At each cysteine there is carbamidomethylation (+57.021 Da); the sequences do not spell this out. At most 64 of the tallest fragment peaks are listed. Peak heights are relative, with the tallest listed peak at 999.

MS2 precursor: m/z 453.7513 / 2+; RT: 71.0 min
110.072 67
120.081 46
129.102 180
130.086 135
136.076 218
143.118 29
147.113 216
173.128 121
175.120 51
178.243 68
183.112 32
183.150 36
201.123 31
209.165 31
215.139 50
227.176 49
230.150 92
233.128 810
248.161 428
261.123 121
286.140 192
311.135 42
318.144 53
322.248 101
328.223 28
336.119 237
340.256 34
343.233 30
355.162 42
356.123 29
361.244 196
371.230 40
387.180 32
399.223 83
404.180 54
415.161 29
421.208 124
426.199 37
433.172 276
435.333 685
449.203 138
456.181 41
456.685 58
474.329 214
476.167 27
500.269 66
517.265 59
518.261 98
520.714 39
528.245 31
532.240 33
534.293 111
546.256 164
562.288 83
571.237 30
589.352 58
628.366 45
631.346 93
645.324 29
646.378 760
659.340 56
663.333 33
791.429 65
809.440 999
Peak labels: 147.11 [y1]; 248.16 [y2]; 361.24 [y3]; 474.33 [y4]; 589.35 [y5]; 646.38 [y6]; 809.44 [y7]; 261.12 [b2]; 318.14 [b3]; 433.17 [b4]; 546.26 [b5]; 659.34 [b6]; 129.10 [y1-H2O]; 130.09 [y1-NH3]; 230.15 [y2-H2O]; 343.23 [y3-H2O]; 628.37 [y6-H2O]; 791.43 [y7-H2O]; 415.16 [b4-H2O]; 528.25 [b5-H2O]; 233.13 [a2]; 518.26 [a5]; 631.35 [a6]; 215.14 [int. LT]; 227.18 [int. LL]; 286.14 [int. GDL]; 328.22 [int. LLT]; 336.12 [int. YGD]; 399.22 [int. GDLL]; 449.20 [int. YGDL]; 136.08 [imm Y]
Possible peptides: {"PYGDLLTK": "99%"}
Calculated mass: 905.4858 Da
Explained intensity: 72%
Bonds covered: 7 of 7
Observed mass: 905.488 Da
Specificity: one end was not made by the enzyme
Residues whose order the peaks leave open: none

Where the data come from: organism=Moorella thermoacetica ATCC 39073. Sample details: strain: ATCC 39073. enzyme=trypsin. Mass spectrometer: Orbitrap Fusion Lumos. Fragmentation method: HCD.